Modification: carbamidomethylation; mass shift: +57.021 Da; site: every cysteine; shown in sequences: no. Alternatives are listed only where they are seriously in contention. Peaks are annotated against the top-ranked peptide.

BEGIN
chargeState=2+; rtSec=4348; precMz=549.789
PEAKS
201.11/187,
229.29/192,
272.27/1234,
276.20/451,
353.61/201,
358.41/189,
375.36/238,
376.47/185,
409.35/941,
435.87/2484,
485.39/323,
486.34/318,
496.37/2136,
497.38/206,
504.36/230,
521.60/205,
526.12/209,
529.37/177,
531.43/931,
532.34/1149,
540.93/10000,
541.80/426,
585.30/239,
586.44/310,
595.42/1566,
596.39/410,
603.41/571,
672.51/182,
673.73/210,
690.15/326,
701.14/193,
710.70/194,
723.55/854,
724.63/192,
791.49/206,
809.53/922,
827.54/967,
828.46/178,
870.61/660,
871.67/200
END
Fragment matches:
y2 272.27
y3 409.35
y4 496.37
y5 595.42
y6 723.55
y7 870.61
y7^2 435.87
y8^2 485.39
b4 504.36
b5 603.41
b7 827.54
b5-H2O 585.30
b5-NH3 586.44
b7-H2O 809.53
precursor-H2O^2 540.93
y4+i 497.38
y5+i 596.39
y6+i 724.63
b7+i 828.46
y7+i 871.67
Ranking:
* EVFQVSHPR (0.99)
Elemental formula: C49H75N15O14 | Monoisotopic mass: 1097.5618 Da | Intensity explained: 79% | Protein match: Maleylacetoacetate isomerase (Gstz1, Q9WVL0) | Termini: one end was not made by the enzyme | Order not shown by the fragments: P8-R9

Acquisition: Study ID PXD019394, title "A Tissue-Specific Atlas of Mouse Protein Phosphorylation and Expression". organism=Mus musculus. Conditions of this sample: run type: fraction series; material: brain; extract: whole proteome, in-gel tryptic digest; fraction: 11. Protease: trypsin. Note that the data were acquired on LTQ Orbitrap with CID fragmentation. Fragment masses are of low resolution, good to about 0.5 m/z.